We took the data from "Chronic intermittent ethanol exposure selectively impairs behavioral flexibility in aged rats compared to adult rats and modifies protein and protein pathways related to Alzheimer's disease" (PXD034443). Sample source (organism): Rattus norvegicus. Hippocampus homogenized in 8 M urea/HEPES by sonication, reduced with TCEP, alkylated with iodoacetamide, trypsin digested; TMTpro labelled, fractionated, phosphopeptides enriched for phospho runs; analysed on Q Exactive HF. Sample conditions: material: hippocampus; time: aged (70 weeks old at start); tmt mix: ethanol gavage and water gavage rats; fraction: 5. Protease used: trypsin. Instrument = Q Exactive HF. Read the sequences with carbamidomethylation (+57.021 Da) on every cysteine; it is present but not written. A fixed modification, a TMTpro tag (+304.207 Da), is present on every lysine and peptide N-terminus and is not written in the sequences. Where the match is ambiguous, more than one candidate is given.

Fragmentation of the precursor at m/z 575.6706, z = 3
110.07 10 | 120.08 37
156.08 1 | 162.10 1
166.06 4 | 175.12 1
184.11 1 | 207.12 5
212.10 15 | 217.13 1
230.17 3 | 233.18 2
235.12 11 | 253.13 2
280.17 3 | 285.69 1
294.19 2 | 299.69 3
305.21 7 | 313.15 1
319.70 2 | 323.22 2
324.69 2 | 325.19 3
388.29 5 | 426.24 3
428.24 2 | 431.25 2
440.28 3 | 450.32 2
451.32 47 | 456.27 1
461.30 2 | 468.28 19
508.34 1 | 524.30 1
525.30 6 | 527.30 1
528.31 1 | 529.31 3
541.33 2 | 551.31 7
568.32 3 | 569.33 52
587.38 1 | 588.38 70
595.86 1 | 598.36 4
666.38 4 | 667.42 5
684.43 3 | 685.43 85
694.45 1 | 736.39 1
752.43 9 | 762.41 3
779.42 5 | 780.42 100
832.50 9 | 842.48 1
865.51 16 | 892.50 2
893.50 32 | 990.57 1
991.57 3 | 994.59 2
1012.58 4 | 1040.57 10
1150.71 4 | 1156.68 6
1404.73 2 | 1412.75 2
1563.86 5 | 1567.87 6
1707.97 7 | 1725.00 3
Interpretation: YTPNIFPHK, 99%
Mods: only the fixed ones; Calculated mass: 1723.9907 Da; Mass error: -0.4 ppm; Organism: Rattus norvegicus; Precursor neutral mass: 1723.990 Da; Order not fixed by the main ion series: none
Interpreted peaks: 110.07 (imm H), 120.08 (imm F), 184.11 (int. PN-CO), 207.12 (int. PH-CO), 212.10 (int. PN), 235.12 (int. PH), 305.21 (tag ion), 313.15 (int. TPN), 325.19 (int. PNI), 426.24 (int. TPNI), 440.28 (a1), 451.32 (y1), 468.28 (b1), 541.33 (a2), 551.31 (b2-H2O), 569.33 (b2), 588.38 (y2), 666.38 (b3), 667.42 (y3-H2O), 685.43 (y3), 752.43 (a4), 762.41 (b4-H2O), 780.42 (b4), 832.50 (y4), 865.51 (a5), 893.50 (b5), 1012.58 (a6), 1040.57 (b6), 1156.68 (y7), 1725.00 (p)